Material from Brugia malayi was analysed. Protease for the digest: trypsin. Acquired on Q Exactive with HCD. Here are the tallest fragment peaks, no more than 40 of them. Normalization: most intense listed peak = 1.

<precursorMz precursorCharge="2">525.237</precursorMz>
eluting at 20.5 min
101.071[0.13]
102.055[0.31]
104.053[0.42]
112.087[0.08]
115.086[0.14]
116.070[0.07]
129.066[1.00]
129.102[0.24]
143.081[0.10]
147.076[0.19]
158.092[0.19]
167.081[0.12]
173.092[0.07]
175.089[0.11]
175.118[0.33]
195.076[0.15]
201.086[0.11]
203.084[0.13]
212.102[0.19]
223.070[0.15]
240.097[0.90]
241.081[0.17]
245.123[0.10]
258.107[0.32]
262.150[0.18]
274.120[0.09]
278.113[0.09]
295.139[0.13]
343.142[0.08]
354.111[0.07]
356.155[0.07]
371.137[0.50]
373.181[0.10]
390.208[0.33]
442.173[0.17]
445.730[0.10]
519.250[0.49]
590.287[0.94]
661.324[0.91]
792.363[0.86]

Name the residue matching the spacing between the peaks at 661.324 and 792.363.
A difference of 131.039 is observed; it matches methionine (M), residue mass 131.040.

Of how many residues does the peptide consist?
9 amino acid residues.

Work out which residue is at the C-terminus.
The residue is arginine (R).

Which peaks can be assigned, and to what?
[(175.12, "y1"), (262.15, "y2"), (390.21, "y3"), (519.25, "y4"), (590.29, "y5"), (661.32, "y6"), (792.36, "y7"), (258.11, "b2"), (158.09, "y1-NH3"), (245.12, "y2-NH3"), (373.18, "y3-NH3"), (240.10, "b2-H2O"), (241.08, "b2-NH3"), (371.14, "b3-H2O"), (442.17, "b4-H2O"), (102.06, "a1"), (115.09, "int AA-CO"), (143.08, "int AA"), (173.09, "int AE-CO"), (175.09, "int MA-CO"), (201.09, "int AE"), (203.08, "int MA"), (274.12, "int MAA"), (101.07, "imm Q"), (104.05, "imm M"), (112.09, "imm R-NH3")]

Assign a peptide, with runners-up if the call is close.
EQMAAEQSR
Estimated confidence: 99%

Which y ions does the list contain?
y1, y2, y3, y4, y5, y6 and y7.

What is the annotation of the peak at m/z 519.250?
mz=519.250; ion=y4; description=the last 4 residues (EQSR), charge 1+

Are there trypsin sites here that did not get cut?
No missed cleavages.